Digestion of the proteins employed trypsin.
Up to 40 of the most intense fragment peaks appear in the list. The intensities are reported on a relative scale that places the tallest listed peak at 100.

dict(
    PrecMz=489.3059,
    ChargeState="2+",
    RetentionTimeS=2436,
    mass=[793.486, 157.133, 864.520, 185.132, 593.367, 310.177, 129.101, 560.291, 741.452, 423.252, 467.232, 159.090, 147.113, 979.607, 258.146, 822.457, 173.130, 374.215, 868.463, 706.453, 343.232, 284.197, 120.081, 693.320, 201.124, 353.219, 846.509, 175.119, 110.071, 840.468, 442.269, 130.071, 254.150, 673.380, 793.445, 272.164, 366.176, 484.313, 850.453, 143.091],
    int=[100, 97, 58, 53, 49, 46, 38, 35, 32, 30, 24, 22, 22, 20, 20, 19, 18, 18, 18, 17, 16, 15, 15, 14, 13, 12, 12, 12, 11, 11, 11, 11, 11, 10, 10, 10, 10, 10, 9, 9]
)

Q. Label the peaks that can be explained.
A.
- 147.113: y1+
- 310.177: y2+
- 593.367: y5+
- 706.453: y6+
- 793.486: y7+
- 864.520: y8+
- 185.132: b2+
- 272.164: b3+
- 442.269: b5+
- 129.101: y1-H2O+
- 846.509: y8-H2O+
- 254.150: b3-H2O+
- 157.133: a2+
- 173.130: internal SL-CO
- 201.124: internal SL
- 258.146: internal SLG
- 284.197: internal LGL

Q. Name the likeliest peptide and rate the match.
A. LASLGLIYK [99%]

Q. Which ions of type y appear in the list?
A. y1, y2, y5, y6, y7 and y8.

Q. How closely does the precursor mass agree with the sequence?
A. Error in ppm: +1.6 (calculated m/z 489.3051).